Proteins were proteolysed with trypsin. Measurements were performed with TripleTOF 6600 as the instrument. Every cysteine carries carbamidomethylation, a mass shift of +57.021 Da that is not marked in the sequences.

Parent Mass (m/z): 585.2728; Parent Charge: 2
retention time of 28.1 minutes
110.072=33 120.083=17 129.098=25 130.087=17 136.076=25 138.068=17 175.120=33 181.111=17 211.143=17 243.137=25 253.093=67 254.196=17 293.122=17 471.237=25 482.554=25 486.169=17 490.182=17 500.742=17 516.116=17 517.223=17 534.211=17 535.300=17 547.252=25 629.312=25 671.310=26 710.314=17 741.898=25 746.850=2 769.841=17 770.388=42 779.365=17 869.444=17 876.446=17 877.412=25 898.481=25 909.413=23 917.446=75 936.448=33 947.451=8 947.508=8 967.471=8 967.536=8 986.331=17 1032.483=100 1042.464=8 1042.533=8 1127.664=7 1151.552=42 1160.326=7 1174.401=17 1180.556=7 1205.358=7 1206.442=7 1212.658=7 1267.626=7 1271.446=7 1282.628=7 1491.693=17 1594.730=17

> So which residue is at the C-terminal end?
Arginine, written R.

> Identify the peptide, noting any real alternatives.
1. HDFVFYADR, almost certain

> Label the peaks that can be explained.
1032.483 -> y8, 917.446 -> y7, 253.093 -> b2, 770.388 -> y6, 110.072 -> imm H, 175.120 -> y1, 671.310 -> y5, 136.076 -> imm Y, 120.083 -> imm F

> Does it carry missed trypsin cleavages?
Zero.

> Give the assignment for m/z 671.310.
The ion y5 gives the peak at m/z 671.310; it corresponds to the last 5 residues (FYADR), charge 1+.